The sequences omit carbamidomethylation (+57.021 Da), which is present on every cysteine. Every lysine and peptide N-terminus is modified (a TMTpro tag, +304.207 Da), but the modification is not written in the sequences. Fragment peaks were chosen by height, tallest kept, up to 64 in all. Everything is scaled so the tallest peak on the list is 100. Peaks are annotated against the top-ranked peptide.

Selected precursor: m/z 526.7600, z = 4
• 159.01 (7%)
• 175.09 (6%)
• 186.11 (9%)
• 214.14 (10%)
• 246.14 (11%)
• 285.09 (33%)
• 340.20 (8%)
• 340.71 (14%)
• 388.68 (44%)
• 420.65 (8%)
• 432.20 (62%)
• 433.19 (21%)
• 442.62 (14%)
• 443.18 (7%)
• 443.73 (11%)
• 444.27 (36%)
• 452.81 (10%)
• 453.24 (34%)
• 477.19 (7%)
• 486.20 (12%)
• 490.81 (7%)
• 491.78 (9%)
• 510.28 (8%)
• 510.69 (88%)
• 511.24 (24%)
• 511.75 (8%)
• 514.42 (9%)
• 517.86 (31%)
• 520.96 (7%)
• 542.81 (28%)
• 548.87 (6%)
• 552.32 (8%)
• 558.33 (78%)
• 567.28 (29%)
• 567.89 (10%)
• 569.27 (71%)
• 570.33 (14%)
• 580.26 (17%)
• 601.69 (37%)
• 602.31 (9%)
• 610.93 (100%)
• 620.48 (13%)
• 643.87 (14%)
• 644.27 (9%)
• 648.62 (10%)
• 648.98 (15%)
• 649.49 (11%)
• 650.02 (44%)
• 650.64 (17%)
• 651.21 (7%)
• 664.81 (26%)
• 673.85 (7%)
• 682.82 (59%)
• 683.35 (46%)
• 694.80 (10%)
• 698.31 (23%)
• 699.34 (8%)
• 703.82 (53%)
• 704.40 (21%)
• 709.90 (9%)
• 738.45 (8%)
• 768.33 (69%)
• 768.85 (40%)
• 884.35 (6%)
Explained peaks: b8^2+ = 610.93, b6^2+ = 510.69, b11^3+ or b7-H2O^2+ = 558.33, y4 = 569.27, b10^2+ = 768.33, y3 = 432.20, b9^2+ = 703.82, b4^2+ = 388.68, b5^2+ = 453.24, y4^2+ = 285.09, b7^2+ = 567.28, y8^2+ = 542.81, y10^2+ = 664.81, y5 = 698.31, y3 isotope = 433.19, y4 isotope = 570.33, b12^3+ = 620.48, y7^2+ = 486.20, y2 = 246.14, b9-H2O^2+ = 694.80, b2-H2O = 514.42, b3-NH3 or b13^3+ = 644.27, y5 isotope = 699.34, W immonium = 159.01, y7-H2O^2+ = 477.19, y1 = 175.09, y6 = 884.35
Peptide candidates:
* AREDEDLSWEHWAR, near certain, 99%
Modified residues: only the fixed ones; Molecular formula: C86[13C]7H135N25[15N]2O29; Monoisotopic mass: 2103.0095 Da; Error: +0.7 ppm; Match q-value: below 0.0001; Species: Streptomyces formicae; Measured neutral mass: 2103.011 Da; Residues the ladder does not order: A1-D4

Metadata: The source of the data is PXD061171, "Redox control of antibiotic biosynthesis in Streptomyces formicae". The sample derives from Streptomyces formicae. Experimental condition: material: whole-cell biomass; medium: SFM agar; time: 5 days growth. The proteins were cleaved with trypsin. Measured on Orbitrap Eclipse (CID). Fragment masses are of low resolution, good to about 0.5 m/z.